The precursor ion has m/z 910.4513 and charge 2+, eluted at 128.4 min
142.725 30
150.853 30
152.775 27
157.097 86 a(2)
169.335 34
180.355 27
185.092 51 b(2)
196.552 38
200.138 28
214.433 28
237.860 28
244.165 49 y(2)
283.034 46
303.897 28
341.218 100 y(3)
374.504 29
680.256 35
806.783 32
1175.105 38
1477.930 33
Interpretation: SPPFFDGLTM[Oxidation]QLEPPK - 0.60
Measured neutral mass: 1818.888 Da

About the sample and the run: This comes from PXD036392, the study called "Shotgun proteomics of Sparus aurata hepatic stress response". Source species: Sparus aurata. Protein digestion was performed with trypsin. Run on Q Exactive.